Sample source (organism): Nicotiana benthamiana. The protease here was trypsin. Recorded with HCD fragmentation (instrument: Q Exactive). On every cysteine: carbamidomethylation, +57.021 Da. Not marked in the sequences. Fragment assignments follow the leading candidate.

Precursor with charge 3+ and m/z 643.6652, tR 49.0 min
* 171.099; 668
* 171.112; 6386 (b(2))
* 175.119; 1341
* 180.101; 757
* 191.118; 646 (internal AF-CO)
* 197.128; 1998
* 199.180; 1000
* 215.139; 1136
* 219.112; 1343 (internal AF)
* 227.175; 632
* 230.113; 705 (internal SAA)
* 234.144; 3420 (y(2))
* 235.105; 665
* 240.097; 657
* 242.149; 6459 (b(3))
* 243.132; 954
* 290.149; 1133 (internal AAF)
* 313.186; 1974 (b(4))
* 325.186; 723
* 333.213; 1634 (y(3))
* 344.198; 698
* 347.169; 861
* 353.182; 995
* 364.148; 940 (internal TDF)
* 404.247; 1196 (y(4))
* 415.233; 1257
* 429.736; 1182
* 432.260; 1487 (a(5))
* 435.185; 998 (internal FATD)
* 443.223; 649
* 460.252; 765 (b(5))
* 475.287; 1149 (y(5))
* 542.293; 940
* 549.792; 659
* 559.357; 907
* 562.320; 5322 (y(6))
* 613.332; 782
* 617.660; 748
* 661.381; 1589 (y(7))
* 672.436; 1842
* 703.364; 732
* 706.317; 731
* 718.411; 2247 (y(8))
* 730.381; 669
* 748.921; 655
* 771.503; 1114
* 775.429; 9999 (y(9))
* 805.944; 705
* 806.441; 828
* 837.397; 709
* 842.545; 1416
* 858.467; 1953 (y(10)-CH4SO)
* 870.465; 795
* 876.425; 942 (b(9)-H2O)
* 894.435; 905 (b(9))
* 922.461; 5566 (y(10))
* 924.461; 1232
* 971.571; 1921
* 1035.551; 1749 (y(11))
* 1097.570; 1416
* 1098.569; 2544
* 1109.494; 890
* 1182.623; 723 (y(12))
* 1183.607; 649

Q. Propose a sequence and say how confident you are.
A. GLAAFATDFLM(+15.99)GGVSAAVSK - 0.99

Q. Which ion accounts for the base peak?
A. Ion y(9) is the peak at m/z 775.429: the last 9 residues (GGVSAAVSK), charge 1+.

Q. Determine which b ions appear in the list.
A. b2, b3, b4, b5 and b9.

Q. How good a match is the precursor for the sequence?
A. Using the theoretical m/z of 643.6644, one obtains an error of +1.3 ppm.

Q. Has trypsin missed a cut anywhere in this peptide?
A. None present.